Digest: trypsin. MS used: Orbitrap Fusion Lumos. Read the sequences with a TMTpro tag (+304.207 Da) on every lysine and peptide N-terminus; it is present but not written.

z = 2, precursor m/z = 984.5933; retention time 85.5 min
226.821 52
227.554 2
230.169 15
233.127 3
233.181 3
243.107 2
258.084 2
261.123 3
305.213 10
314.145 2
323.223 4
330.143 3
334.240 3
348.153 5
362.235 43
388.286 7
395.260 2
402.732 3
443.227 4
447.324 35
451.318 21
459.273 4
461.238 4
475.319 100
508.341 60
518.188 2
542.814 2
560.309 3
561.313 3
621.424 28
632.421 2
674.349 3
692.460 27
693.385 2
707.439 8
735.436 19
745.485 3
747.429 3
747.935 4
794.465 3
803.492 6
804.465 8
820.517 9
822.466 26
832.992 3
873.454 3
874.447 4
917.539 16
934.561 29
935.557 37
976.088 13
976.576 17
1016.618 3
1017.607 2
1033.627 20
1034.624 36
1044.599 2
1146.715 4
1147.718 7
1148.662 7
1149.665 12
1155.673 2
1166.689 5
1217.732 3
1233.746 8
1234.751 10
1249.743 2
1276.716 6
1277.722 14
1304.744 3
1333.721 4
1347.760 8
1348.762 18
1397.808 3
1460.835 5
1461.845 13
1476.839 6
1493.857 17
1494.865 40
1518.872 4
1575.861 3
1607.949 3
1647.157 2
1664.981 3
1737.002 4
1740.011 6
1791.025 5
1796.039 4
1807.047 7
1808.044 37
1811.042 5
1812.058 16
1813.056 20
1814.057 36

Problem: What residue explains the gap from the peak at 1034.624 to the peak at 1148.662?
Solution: The peaks are 114.038 apart, matching asparagine (N) with residue mass 114.043.

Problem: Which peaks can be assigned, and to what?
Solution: PY-CO internal = 233.127, NQ internal = 243.107, PY internal = 261.123, whole tag = 305.213, NQA internal = 314.145, PYS-H2O internal = 330.143, a_1+ = 334.240, PYS internal = 348.153, b_1+ = 362.235, a_2+ = 447.324, y_1+ = 451.318, y_6-NH3++ = 459.273, LPYS internal = 461.238, b_2+ = 475.319, y_2+ = 508.341, PYSIV internal = 560.309, y_3+ = 621.424, PYSIVN internal = 674.349, y_4+ = 692.460, a_4+ = 707.439, b_4+ = 735.436, y_11++ = 747.429, y_11++ iso1 = 747.935, y_5-NH3+ = 803.492, y_5+ = 820.517, b_5+ = 822.466, b_6-H2O+ = 917.539, y_6+ = 934.561, b_6+ = 935.557, y_7+ = 1033.627, b_7+ = 1034.624, y_8+ = 1146.715, b_8+ = 1148.662, y_9+ = 1233.746, y_9+ iso1 = 1234.751, b_9+ = 1276.716, b_10+ = 1347.760, b_11+ = 1460.835, y_11-NH3+ = 1476.839, y_11+ = 1493.857

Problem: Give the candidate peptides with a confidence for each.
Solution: GLPYSIVNQALGK, very high, 99%